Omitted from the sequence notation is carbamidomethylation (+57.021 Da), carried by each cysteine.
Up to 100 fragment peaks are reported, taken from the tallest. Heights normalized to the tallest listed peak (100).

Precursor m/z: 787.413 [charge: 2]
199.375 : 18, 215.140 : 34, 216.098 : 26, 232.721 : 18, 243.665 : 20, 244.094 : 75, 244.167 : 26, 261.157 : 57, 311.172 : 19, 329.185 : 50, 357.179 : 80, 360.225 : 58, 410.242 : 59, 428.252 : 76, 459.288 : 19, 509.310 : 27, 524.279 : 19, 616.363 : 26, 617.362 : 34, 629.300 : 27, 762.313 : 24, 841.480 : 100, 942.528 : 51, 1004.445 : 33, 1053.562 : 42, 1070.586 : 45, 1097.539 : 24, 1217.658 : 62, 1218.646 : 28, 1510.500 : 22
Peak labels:
616.363: y_6
841.480: y_8 +PQ
942.528: y_9 +T
1070.586: y_10 +Q
1217.658: y_11 +F
244.094: b_2 +NE
357.179: b_3 +L
1053.562: y_10-NH3
216.098: a_2
329.185: a_3
Peptide matches:
1) NELFQTPQVEAGIK (0.90)
Matched intensity: 46%; Cleavages seen: 6 of 13; From protein: Lon protease (lon, O66605); Residues: 2-15; Stretches of unproven order: N1-E2, P7-Q8, V9-K14

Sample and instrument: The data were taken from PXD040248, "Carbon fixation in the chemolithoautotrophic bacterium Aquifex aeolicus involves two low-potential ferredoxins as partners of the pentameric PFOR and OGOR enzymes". Source species: Aquifex aeolicus. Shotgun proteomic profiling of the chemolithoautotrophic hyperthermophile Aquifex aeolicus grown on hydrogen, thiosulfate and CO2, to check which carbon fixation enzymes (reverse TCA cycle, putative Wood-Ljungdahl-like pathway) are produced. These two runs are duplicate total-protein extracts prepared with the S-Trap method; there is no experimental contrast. Conditions of this sample: strain: VF5; material: cells; medium: SME mineral medium with thiosulfate under H2/CO2; time: late exponential phase; extract: total protein extract (5% SDS), S-Trap digestion. Digested with trypsin. Tandem mass spectra were obtained on Q Exactive by means of HCD fragmentation.